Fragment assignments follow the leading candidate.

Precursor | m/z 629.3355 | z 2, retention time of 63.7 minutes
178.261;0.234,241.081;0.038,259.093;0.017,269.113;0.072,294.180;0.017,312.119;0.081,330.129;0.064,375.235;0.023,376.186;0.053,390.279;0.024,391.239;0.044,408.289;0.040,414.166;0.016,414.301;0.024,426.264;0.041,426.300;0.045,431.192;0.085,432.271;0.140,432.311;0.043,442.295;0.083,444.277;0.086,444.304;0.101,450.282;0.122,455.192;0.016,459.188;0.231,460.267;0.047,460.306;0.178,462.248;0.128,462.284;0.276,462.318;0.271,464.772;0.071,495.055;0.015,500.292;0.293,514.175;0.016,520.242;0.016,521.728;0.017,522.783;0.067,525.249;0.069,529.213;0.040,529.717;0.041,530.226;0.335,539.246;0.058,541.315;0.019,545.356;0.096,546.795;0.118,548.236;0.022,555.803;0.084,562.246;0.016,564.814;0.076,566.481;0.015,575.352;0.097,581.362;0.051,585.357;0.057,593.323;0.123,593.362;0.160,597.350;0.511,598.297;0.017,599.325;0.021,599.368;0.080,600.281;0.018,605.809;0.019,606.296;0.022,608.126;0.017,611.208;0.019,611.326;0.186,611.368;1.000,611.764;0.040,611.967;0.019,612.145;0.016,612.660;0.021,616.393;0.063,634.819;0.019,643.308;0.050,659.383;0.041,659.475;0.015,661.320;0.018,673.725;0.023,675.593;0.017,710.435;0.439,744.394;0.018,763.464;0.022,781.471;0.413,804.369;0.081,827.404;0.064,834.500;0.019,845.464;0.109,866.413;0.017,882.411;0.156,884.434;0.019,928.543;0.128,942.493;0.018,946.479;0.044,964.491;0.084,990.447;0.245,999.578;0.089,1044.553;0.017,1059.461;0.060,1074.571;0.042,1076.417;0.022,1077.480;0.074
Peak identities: {"b2-H2O": 241.08, "b2": 259.09, "y2": 294.18, "b3-H2O": 312.12, "b3": 330.13, "y6^2": 391.24, "y3-H2O": 432.27, "y3": 450.28, "b4-H2O": 459.19, "y7^2": 464.77, "y8^2": 500.29, "a5": 520.24, "b5-H2O": 530.23, "int IFRK": 545.36, "b9^2": 546.80, "b5": 548.24, "y9-H2O^2": 555.80, "y9^2": 564.81, "y4": 597.35, "b6-H2O": 643.31, "b6": 661.32, "y5": 710.44, "y6": 781.47, "y7": 928.54, "b8-H2O": 946.48, "b8": 964.49, "y8": 999.58, "b9-H2O": 1074.57}
Putative IDs:
* EEAFAIFRKF, 99%
PTMs: none
Chemical formula: C61H88N14O15
Mass error: +0.9 ppm
Matched intensity: 41%
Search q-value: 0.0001
From protein: Clathrin heavy chain 1 (CLTC, Q00610)
Location: 1066-1075
Observed mass: 1256.656 Da

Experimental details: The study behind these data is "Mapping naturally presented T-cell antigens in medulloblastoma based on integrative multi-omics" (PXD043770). The specimen is from Homo sapiens. Experimental condition: material: brain tumor tissue; clinical group: medulloblastoma; extract: HLA class I immunoprecipitation (W6/32). Peptides analyzed as is, no protease digest. Recorded with CID fragmentation (instrument: Orbitrap Fusion Lumos).